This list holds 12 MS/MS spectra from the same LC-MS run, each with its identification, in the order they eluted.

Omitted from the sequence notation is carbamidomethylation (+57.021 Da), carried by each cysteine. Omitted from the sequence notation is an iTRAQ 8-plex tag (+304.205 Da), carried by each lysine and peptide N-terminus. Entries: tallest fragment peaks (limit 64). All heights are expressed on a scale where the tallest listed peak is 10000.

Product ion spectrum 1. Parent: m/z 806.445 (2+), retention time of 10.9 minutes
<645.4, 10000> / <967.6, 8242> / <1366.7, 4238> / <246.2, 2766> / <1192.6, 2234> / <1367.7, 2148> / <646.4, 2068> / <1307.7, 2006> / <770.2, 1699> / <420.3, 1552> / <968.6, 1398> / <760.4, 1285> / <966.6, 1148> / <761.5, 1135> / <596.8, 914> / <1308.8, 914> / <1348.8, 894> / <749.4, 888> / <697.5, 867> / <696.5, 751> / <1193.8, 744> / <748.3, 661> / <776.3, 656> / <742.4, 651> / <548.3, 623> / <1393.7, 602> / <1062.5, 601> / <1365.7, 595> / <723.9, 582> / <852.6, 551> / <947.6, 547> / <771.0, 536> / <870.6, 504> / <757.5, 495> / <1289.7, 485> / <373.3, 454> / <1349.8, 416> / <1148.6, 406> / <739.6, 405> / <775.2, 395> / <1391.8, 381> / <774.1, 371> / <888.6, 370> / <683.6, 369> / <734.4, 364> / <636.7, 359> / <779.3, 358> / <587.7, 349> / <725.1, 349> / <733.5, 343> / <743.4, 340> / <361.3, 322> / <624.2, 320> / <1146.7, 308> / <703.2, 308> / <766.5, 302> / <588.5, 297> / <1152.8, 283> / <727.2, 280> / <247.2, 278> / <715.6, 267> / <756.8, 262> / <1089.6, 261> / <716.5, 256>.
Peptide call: DKDGQVDAR
Estimated confidence: 99%
Next best: -
Backbone bonds with an ion: 6 of 8
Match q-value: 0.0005
Fragment ions:
645.4	y6
967.6	b3
1366.7	b7
246.2	y2
1192.6	y8
1367.7	b7 isotope
646.4	y6 isotope
420.3	b1
968.6	b3 isotope
760.4	y7
596.8	y8^2
1348.8	b7-18
1193.8	y8 isotope
742.4	y7-18
852.6	b2
361.3	y3
1152.8	b5

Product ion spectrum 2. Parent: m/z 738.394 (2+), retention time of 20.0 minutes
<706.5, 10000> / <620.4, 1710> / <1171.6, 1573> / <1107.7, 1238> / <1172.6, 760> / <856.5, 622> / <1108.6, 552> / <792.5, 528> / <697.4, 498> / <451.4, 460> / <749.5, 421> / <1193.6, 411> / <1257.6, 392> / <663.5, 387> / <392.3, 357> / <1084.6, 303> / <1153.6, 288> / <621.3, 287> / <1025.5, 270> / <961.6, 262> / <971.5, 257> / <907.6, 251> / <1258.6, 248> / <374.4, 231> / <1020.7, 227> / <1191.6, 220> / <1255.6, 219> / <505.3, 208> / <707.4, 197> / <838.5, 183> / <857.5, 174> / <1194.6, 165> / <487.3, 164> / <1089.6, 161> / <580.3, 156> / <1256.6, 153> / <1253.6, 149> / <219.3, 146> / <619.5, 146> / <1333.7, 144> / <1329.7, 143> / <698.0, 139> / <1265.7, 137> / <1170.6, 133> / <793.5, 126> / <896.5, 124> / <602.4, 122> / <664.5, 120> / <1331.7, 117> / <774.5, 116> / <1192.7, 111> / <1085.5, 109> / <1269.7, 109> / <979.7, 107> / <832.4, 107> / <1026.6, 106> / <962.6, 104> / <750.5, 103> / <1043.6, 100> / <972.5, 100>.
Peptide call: SLDEM(ox)EK
Estimated confidence: 90%
Next best: -
Backbone bonds with an ion: 6 of 6
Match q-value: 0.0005
Fragment ions:
620.4	b3
856.5	y4
451.4	y1
749.5	b4
392.3	b1
1084.6	y6
621.3	b3 isotope
1025.5	b6
971.5	y5
505.3	b2
857.5	y4 isotope
896.5	b5
1085.5	y6 isotope
1026.6	b6 isotope
750.5	b4 isotope
972.5	y5 isotope

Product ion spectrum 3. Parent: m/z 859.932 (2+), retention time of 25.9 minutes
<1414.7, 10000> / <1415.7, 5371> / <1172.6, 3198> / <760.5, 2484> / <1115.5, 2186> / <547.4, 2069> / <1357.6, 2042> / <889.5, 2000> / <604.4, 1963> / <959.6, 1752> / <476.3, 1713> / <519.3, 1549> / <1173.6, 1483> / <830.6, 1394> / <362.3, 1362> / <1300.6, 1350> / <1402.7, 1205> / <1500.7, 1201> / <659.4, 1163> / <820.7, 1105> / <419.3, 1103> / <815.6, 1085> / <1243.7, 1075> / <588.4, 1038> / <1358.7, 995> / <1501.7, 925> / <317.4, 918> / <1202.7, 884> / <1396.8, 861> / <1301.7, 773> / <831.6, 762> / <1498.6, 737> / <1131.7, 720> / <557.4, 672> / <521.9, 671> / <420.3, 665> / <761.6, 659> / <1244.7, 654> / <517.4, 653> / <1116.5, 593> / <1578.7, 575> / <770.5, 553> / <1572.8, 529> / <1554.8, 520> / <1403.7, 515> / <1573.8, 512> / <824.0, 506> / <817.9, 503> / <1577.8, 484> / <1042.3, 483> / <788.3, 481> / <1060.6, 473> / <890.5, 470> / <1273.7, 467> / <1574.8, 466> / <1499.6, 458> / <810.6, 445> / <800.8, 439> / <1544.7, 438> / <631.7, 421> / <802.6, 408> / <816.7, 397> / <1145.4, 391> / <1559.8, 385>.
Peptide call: GGGAGPEETAAAEAAR
Estimated confidence: 99%
Next best: -
Backbone bonds with an ion: 13 of 15
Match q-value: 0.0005
Fragment ions:
1172.6	y12
760.5	y8
1115.5	y11
547.4	b4
1357.6	y15
889.5	y9
604.4	b5
959.6	b8
476.3	b3
519.3	a4
1173.6	y12 isotope
830.6	b7
362.3	b1
1300.6	y14
1402.7	b13
659.4	y7
419.3	b2
1243.7	y13
588.4	y6
1358.7	y15 isotope
317.4	y3
1202.7	b11
1301.7	y14 isotope
831.6	b7 isotope
1131.7	b10
761.6	y8 isotope
1244.7	y13 isotope
517.4	y5
1116.5	y11 isotope
1403.7	b13 isotope
1060.6	b9
890.5	y9 isotope
1273.7	b12
1544.7	b15
802.6	a7

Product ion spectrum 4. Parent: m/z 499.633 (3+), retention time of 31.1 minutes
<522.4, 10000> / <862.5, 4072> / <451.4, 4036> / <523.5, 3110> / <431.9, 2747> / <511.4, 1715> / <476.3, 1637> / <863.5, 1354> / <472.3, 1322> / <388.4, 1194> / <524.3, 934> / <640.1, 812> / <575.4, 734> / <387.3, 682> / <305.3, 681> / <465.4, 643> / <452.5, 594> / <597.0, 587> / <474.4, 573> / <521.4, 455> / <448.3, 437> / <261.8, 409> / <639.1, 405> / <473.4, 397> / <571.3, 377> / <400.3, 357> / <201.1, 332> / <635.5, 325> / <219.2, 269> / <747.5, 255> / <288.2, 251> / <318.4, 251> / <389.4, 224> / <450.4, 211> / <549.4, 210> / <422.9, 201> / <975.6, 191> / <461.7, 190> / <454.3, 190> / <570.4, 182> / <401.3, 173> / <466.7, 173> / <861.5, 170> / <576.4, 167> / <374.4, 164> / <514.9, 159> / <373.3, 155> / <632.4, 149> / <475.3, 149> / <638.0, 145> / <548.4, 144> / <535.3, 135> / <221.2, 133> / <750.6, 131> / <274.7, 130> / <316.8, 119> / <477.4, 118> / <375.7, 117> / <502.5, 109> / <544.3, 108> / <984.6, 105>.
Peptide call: TDNLVQAK
Estimated confidence: 85%
Next best: -
Backbone bonds with an ion: 4 of 7
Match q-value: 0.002
Fragment ions:
522.4	y2
862.5	y5
451.4	y1
523.5	y2 isotope
431.9	y5^2
863.5	y5 isotope
452.5	y1 isotope
521.4	b2
635.5	b3

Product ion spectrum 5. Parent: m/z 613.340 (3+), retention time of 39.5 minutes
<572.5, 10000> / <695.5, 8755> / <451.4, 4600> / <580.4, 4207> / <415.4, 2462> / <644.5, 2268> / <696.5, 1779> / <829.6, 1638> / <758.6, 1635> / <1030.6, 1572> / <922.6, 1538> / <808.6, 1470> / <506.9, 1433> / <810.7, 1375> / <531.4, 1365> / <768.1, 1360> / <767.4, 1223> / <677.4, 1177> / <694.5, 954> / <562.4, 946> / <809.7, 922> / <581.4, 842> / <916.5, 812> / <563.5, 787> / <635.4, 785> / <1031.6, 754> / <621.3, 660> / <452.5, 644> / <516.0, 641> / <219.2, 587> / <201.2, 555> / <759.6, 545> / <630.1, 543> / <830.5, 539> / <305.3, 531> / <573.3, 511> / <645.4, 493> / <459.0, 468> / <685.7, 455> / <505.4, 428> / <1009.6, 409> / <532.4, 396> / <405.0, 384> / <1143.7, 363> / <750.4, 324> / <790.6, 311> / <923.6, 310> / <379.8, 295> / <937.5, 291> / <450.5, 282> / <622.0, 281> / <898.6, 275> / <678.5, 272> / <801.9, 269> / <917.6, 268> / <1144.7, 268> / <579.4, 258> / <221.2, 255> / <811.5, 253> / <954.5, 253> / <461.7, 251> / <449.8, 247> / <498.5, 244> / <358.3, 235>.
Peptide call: PEINASNLDEK
Estimated confidence: 99%
Next best: -
Backbone bonds with an ion: 9 of 10
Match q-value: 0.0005
Fragment ions:
572.5	b8^2
695.5	y3
451.4	y1
580.4	y2
415.4	b5^2
644.5	b3
696.5	y3 isotope
829.6	b5
758.6	b4
1030.6	b7
922.6	y5
808.6	y4
506.9	b7-18^2
531.4	b2
677.4	y3-18
694.5	b10^2
562.4	y2-18
809.7	y4 isotope
581.4	y2 isotope
916.5	b6
1031.6	b7 isotope
452.5	y1 isotope
516.0	b7^2
759.6	b4 isotope
630.1	b9^2
830.5	b5 isotope
459.0	b6^2
505.4	y6^2
1009.6	y6
532.4	b2 isotope
1143.7	b8
790.6	y4-18
923.6	y5 isotope
917.6	b6 isotope
1144.7	b8 isotope
449.8	b6-18^2

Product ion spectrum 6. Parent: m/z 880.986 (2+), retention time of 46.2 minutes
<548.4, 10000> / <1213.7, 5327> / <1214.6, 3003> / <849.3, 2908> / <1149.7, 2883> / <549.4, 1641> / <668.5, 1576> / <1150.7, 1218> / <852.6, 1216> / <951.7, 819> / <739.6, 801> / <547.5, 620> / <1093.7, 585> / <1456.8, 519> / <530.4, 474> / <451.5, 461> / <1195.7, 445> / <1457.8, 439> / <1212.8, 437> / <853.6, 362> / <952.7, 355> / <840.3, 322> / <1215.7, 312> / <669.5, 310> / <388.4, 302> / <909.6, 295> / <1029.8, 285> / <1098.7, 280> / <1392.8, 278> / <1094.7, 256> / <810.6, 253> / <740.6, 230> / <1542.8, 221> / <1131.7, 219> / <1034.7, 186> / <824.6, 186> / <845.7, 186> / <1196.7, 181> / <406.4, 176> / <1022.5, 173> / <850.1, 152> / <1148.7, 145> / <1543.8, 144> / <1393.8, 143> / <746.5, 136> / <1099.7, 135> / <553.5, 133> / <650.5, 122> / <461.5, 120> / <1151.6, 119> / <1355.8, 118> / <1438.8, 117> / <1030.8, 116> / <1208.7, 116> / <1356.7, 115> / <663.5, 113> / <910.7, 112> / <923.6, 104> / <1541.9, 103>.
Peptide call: TFDAIVM(ox)DPK
Estimated confidence: 99%
Next best: -
Backbone bonds with an ion: 9 of 9
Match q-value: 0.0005
Fragment ions:
548.4	y2
1213.7	b8
1214.6	b8 isotope
549.4	y2 isotope
668.5	b3
852.6	b5
951.7	b6
739.6	b4
547.5	y7^2
1093.7	y7
530.4	y2-18
451.5	y1
1195.7	b8-18
853.6	b5 isotope
952.7	b6 isotope
669.5	b3 isotope
909.6	y5
1098.7	b7
1094.7	y7 isotope
810.6	y4
740.6	b4 isotope
1196.7	b8-18 isotope
406.4	b1
1099.7	b7 isotope
553.5	b2
663.5	y3
910.7	y5 isotope

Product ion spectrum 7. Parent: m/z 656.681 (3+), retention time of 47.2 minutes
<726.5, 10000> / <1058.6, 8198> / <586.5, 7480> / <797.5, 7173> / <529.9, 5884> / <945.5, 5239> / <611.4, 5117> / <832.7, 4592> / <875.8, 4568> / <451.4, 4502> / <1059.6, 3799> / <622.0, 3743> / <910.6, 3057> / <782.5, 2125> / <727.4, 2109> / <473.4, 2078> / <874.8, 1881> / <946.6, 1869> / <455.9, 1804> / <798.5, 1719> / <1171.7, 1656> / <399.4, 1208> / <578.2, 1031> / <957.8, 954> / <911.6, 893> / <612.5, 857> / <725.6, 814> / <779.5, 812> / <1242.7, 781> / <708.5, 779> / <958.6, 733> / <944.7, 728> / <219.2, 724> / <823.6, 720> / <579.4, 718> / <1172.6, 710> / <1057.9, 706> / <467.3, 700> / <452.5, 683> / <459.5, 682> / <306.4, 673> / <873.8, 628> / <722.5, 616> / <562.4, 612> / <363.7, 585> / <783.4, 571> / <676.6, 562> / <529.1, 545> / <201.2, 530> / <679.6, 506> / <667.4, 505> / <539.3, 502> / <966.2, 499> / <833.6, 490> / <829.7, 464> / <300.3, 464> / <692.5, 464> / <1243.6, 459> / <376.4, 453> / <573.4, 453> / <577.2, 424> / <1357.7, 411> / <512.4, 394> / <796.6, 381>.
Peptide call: AYQDYILADCK
Estimated confidence: 99%
Next best: -
Backbone bonds with an ion: 10 of 10
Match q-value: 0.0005
Fragment ions:
726.5	y3
1058.6	b6
586.5	b7^2
797.5	y4
529.9	b6^2
945.5	b5
611.4	y2
451.4	y1
1059.6	b6 isotope
622.0	b8^2
910.6	y5
782.5	b4
727.4	y3 isotope
473.4	b5^2
946.6	b5 isotope
455.9	y5^2
798.5	y4 isotope
1171.7	b7
399.4	y4^2
911.6	y5 isotope
612.5	y2 isotope
779.5	y4-18
1242.7	b8
708.5	y3-18
1172.6	b7 isotope
452.5	y1 isotope
306.4	y2^2
363.7	y3^2
783.4	b4 isotope
679.6	b9^2
667.4	b3
539.3	b2
1243.6	b8 isotope
376.4	b1
1357.7	b9
512.4	y6^2

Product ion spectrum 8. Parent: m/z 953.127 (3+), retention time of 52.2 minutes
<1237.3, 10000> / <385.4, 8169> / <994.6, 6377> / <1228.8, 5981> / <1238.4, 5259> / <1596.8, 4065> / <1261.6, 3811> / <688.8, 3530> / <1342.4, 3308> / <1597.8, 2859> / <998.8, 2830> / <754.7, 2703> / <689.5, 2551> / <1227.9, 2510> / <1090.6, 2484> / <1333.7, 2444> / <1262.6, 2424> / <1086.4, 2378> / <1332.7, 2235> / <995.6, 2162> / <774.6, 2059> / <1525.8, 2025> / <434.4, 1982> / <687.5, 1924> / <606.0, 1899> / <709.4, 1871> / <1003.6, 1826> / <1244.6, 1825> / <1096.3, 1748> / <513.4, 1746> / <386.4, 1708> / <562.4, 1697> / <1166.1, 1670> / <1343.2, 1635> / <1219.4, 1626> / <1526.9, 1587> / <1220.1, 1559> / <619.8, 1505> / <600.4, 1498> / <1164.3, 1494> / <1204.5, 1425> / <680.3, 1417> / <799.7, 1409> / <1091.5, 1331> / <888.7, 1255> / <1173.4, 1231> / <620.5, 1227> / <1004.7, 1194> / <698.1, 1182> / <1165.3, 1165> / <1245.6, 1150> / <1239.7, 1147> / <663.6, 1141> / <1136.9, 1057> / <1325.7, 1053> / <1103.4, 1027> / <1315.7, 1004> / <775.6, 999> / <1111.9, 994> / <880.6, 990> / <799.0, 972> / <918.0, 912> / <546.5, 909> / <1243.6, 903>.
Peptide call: EQFGNNPFSSLAGNSDNSSSQPLR
Estimated confidence: 99%
Next best: -
Backbone bonds with an ion: 18 of 23
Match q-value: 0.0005
Fragment ions:
1237.3	b21^2
385.4	y3
994.6	b6
1596.8	b12
1261.6	y12
1342.4	b23^2
1597.8	b12 isotope
1090.6	y10
1262.6	y12 isotope
1086.4	b18^2
1332.7	y13
995.6	b6 isotope
774.6	y7
1525.8	b11
434.4	b1
687.5	y6
709.4	b3
1003.6	y9
513.4	y4
386.4	y3 isotope
562.4	b2
1526.9	b11 isotope
600.4	y5
1164.3	b20-18^2
1204.5	y11
888.7	y8
1173.4	b20^2
1004.7	y9 isotope
1325.7	b9
1315.7	y13-17
775.6	y7 isotope
880.6	b5
799.0	b12^2

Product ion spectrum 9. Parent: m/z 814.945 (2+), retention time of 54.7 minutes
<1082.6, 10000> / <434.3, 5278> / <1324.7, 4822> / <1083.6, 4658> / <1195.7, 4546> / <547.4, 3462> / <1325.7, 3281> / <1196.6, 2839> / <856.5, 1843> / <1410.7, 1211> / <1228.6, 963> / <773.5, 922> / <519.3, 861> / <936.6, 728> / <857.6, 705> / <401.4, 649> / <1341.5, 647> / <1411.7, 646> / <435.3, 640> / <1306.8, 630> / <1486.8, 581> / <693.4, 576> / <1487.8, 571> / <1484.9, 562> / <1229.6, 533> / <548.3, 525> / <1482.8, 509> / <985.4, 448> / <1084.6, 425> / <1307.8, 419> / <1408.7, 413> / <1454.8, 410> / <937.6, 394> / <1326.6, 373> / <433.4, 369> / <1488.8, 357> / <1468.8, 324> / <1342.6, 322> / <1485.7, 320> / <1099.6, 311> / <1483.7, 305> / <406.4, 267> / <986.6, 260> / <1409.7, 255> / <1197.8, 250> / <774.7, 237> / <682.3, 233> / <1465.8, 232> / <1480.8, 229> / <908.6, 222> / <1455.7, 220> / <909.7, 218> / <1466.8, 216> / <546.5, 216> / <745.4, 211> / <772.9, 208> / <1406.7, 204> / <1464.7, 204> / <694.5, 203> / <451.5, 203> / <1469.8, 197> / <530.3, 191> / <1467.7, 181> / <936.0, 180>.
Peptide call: ELPEYYELIR
Estimated confidence: 99%
Next best: -
Backbone bonds with an ion: 7 of 9
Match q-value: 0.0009
Fragment ions:
1082.6	y8
434.3	b1
1083.6	y8 isotope
1195.7	y9
547.4	b2
1196.6	y9 isotope
856.5	y6
1228.6	b7
773.5	b4
519.3	a2
936.6	b5
857.6	y6 isotope
401.4	y3
435.3	b1 isotope
693.4	y5
1229.6	b7 isotope
548.3	b2 isotope
1454.8	b9
937.6	b5 isotope
1099.6	b6
406.4	a1
774.7	b4 isotope
908.6	a5
1455.7	b9 isotope
745.4	a4
694.5	y5 isotope

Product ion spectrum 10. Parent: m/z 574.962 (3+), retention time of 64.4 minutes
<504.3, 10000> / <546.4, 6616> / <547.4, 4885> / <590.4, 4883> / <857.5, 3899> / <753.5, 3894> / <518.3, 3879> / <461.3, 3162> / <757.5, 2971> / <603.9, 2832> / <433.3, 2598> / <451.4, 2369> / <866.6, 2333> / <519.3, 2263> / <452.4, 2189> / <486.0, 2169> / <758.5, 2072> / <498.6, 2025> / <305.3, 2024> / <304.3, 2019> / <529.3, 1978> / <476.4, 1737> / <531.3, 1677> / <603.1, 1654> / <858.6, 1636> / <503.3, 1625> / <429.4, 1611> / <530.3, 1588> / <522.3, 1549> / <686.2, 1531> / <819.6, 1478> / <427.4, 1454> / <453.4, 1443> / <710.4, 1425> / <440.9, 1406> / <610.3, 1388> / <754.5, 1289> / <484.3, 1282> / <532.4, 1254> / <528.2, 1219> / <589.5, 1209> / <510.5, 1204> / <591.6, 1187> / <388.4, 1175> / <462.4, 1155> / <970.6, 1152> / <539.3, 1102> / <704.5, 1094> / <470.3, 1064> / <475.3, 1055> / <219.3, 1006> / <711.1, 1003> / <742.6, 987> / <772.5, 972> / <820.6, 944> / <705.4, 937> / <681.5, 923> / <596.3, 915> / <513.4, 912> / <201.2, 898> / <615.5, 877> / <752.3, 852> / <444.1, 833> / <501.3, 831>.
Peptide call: FSAFFDDAPVFR
Estimated confidence: 90%
Next best: -
Backbone bonds with an ion: 7 of 11
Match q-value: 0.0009
Fragment ions:
518.3	y4
757.5	b4
304.3	y2-18
819.6	y7
610.3	b3
589.5	y5
510.5	b6^2
539.3	b2
704.5	y6
820.6	y7 isotope

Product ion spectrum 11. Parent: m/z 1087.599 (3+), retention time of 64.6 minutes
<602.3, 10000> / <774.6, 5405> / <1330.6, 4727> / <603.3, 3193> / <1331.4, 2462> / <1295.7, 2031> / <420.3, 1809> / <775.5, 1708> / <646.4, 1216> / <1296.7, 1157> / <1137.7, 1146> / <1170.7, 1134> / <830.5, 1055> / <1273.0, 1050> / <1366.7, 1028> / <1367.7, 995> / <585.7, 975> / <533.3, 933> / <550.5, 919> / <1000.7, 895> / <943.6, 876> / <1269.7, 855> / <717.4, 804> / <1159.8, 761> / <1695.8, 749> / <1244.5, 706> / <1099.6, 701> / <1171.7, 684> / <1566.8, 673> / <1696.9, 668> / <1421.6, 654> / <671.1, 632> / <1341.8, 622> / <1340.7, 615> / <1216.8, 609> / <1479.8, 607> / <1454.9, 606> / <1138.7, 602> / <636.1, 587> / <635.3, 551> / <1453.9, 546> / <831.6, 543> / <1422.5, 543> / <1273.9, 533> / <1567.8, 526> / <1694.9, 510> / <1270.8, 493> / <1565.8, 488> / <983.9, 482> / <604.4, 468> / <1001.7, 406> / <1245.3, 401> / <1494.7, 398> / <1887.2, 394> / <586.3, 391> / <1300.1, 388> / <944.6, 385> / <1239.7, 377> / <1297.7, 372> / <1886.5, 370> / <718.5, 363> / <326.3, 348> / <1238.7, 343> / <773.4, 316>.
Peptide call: DLLQPEVAVALLEAQAGTGHIIDPATSAR
Estimated confidence: 99%
Next best: -
Backbone bonds with an ion: 21 of 28
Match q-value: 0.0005
Fragment ions:
602.3	y6
774.6	b4
1330.6	b23^2
603.3	y6 isotope
1295.7	y13
420.3	b1
775.5	b4 isotope
646.4	b3
1296.7	y13 isotope
1137.7	y11
1170.7	b8
830.5	y8
1273.0	b22^2
1366.7	y14
1367.7	y14 isotope
533.3	b2
550.5	b7^2
1000.7	b6
943.6	y9
1269.7	b9
717.4	y7
1159.8	b20^2
1099.6	b7
1171.7	b8 isotope
1421.6	y28^2
1341.8	b10 isotope
1340.7	b10
1454.9	b11 isotope
1138.7	y11 isotope
1453.9	b11
831.6	y8 isotope
1694.9	y17
1270.8	b9 isotope
1565.8	y16
1001.7	b6 isotope
1494.7	y15
944.6	y9 isotope
718.5	y7 isotope
1238.7	y12

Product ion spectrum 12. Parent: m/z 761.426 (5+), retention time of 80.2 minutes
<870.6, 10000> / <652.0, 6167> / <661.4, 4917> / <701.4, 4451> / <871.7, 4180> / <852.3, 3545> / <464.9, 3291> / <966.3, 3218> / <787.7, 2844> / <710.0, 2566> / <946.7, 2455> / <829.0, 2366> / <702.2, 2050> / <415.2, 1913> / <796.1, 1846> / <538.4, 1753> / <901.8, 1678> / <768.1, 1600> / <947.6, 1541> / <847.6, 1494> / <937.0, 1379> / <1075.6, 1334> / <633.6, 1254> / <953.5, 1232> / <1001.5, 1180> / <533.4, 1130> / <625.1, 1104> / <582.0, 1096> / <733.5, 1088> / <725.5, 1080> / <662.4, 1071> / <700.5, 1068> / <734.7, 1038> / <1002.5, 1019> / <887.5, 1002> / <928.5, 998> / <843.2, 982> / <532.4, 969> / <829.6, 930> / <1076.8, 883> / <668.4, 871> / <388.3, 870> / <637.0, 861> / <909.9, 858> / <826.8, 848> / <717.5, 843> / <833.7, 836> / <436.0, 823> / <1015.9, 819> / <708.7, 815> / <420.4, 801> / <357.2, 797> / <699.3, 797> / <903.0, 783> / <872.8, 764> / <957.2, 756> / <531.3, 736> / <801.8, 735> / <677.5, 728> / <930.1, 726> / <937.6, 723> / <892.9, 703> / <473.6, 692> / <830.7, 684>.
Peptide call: DLQVSVESQQVQQVEVEATVKPELTAALR
Estimated confidence: 99%
Next best: -
Backbone bonds with an ion: 14 of 28
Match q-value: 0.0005
Fragment ions:
870.6	y8
652.0	y9^2
661.4	b3
871.7	y8 isotope
852.3	y13^2
966.3	y15^2
787.7	y12^2
946.7	b6
901.8	y14^2
947.6	b6 isotope
847.6	b5
937.0	b14^2
1075.6	b7
633.6	a3
1001.5	b15^2
533.4	b2
662.4	b3 isotope
1076.8	b7 isotope
436.0	y8^2
1015.9	y16^2
420.4	b1
957.2	y15-18^2
531.3	y5
677.5	y16^3

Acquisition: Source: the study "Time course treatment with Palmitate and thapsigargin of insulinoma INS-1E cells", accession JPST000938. Source species: Rattus rattus. The sample: material: INS-1E insulinoma cells; strain: INS-1E. Proteins were cut into peptides with trypsin. The mass spectrometer used was LTQ Orbitrap Velos, with CID as the fragmentation method. The fragment scans are low resolution (about ±0.5 m/z).